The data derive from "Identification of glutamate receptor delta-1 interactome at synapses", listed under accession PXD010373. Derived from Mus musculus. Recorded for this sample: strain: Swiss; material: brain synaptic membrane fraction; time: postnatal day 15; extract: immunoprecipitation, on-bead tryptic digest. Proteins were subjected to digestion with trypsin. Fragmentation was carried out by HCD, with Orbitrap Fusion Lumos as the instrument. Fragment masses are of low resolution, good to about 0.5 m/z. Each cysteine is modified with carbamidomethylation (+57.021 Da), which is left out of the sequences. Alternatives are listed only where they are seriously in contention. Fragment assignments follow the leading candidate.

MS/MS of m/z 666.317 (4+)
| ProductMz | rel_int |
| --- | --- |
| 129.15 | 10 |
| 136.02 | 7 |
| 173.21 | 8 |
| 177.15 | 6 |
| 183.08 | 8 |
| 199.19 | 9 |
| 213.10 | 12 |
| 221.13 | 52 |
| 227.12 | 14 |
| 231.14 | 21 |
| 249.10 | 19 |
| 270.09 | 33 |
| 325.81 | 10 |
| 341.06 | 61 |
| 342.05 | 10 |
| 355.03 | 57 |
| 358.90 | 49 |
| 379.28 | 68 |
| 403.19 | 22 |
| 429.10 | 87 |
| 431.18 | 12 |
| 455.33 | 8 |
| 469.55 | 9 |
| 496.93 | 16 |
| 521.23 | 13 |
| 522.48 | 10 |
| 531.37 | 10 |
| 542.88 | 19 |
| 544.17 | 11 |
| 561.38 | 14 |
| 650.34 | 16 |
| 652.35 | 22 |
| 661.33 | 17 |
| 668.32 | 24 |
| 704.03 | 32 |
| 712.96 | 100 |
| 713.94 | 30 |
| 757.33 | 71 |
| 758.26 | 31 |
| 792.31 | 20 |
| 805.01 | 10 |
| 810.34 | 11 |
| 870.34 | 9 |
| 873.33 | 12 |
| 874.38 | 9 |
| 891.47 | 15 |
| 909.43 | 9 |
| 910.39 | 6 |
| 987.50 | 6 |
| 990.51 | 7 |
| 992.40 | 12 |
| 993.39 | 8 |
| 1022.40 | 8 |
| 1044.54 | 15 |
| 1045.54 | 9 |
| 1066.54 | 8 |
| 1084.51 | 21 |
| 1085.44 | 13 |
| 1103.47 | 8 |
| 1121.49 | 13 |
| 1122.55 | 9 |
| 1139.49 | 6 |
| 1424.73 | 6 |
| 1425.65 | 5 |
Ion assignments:
177.15	y(2)+
221.13	a(2)+
231.14	b(2)-H2O+
249.10	b(2)+
379.28	y(7)++
403.19	y(4)+
431.18	b(4)-H2O+
455.33	b(8)++
531.37	y(5)+
542.88	y(10)++
661.33	b(6)-H2O+
668.32	b(12)++
704.03	y(14)-H2O++
712.96	y(14)++
757.33	y(7)+
758.26	y(7)+ iso1
792.31	b(7)-H2O+
810.34	b(7)+
891.47	b(8)-H2O+
909.43	b(8)+
910.39	b(8)+ iso1
987.50	y(9)+
992.40	y(19)++ or b(9)-H2O+
1084.51	y(10)+
1085.44	y(10)+ iso1
1121.49	b(10)-H2O+ or b(21)-H2O++
1139.49	b(10)+
1424.73	y(14)+
1425.65	y(14)+ iso1
Interpretation: TFTVTEMVTEVPGDAPTEPEKPEAS - 99%
Modifications: none; Molecular formula: C115H180N26O44S; Bonds covered: 12 of 24; Protein: Immunoglobulin G-binding protein G (spg, P06654); Residues: 347-371; Organism: Streptococcus sp.